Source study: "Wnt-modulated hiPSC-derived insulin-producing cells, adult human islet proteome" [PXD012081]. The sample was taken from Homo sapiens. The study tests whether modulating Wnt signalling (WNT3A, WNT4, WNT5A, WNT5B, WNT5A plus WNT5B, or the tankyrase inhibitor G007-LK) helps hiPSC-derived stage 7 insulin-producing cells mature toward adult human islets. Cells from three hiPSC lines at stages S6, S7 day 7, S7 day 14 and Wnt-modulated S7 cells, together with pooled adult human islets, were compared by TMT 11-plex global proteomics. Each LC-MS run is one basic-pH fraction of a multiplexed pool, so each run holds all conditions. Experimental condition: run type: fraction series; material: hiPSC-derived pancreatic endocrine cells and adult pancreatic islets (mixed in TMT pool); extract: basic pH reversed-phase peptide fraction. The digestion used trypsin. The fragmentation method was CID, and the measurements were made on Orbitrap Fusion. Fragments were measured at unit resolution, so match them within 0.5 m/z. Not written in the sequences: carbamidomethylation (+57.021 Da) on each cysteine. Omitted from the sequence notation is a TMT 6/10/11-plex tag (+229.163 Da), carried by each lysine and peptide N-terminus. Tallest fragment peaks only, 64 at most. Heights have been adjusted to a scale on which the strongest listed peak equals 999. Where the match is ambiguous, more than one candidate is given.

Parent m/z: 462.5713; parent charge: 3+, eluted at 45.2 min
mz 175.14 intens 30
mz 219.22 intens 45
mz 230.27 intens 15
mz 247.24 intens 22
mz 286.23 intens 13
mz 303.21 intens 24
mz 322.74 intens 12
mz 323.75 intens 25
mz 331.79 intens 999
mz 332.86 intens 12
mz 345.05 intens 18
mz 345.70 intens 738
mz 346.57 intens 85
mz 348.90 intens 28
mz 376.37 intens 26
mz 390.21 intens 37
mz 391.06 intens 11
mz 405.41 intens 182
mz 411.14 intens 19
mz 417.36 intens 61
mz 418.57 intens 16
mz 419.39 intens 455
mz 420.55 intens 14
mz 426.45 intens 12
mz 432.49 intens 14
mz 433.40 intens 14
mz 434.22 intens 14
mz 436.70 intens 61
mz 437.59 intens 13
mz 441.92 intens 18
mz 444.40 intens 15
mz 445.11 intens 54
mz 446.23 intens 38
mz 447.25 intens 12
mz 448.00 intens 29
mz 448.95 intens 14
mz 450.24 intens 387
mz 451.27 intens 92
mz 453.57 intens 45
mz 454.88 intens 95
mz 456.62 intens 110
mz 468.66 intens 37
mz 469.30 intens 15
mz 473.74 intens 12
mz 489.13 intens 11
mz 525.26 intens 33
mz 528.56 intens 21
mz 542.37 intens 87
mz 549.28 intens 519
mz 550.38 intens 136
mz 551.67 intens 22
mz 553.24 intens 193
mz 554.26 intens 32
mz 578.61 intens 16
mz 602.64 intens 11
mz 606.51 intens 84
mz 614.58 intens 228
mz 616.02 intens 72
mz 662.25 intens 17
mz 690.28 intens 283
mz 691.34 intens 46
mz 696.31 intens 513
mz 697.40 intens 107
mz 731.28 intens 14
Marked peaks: 345.70 [b3++], 549.28 [y4+], 696.31 [y5+], 419.39 [b4++], 450.24 [y3+], 690.28 [b3+], 553.24 [b2+], 550.38 [y4+ isotope], 456.62 [parent-H2O+++], 697.40 [y5+ isotope], 451.27 [y3+ isotope], 542.37 [b6++], 606.51 [b7++], 417.36 [y6++], 691.34 [b3+ isotope], 468.66 [b5++], 390.21 [b1+], 525.26 [a2+], 554.26 [b2+ isotope], 175.14 [y1+], 348.90 [y5++], 303.21 [y2+], 391.06 [b1+ isotope]
Proposed peptides:
#1 CYHFVFQR [0.99]
Modified residues: only the fixed ones
Calculated monoisotopic mass: 1384.6913 Da
Explained intensity: 63%
Bonds covered: 7 of 7
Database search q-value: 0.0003
Protein: Alpha-1,2-mannosyltransferase ALG9 (ALG9, Q9H6U8)
Location: 393-400